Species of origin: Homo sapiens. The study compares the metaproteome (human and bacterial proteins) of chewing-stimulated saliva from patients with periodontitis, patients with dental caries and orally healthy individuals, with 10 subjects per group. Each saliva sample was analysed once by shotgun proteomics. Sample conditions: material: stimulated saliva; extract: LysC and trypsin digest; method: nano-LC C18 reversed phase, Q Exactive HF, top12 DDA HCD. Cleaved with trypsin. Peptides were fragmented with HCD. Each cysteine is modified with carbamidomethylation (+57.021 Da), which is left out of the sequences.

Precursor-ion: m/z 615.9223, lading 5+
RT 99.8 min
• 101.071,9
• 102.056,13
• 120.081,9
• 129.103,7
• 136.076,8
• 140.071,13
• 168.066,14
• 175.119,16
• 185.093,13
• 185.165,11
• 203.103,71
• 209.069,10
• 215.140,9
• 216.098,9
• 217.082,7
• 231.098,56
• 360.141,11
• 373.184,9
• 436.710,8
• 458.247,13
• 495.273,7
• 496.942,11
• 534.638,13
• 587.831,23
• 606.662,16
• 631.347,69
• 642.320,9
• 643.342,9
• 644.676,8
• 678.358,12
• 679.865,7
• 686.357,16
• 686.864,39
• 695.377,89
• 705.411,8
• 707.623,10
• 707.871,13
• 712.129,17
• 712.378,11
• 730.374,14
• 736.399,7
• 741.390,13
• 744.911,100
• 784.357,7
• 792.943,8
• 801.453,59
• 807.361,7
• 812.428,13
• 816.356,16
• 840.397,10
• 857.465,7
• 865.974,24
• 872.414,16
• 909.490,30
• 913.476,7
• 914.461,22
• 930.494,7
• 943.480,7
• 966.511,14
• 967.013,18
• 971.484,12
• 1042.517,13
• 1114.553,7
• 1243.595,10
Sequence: TEELNREVATNSELVQSGKSEISELRR via the M+1 peak 0.90
Chemical formula: C126H216N40O49
Monoisotopic mass: 3073.5640 Da
Cleavages seen: 15 of 26
What each peak is:
- y1 +R, 175.119
- y8 2+, 495.273
- y10 2+ +GK, 587.831
- y11 2+ +S, 631.347
- y12 2+ +Q, 695.377
- y13 2+ +V, 744.911
- y13 3+, 496.942
- y14 2+ +L, 801.453
- y14 3+, 534.638
- y15 2+ +E, 865.974
- y16 2+ +S, 909.490
- y16 3+, 606.662
- y17 2+ +N, 966.511
- y17 3+, 644.676
- y18 3+ +T, 678.358
- b2 +TE, 231.098
- b3 +E, 360.141
- b7, 872.414
- b7 2+, 436.710
- b8 +V, 971.484
- b9 +A, 1042.517
- y12-NH3 2+, 686.864
- y13-NH3 2+, 736.399
- y14-NH3 2+, 792.943
- y15-NH3 2+, 857.465
- a2, 203.103
- a8, 943.480
- internal-TN, 216.098
- internal-SE, 217.082
- immonium Q, 101.071
- immonium E, 102.056
- y17 2+ 13C, 967.013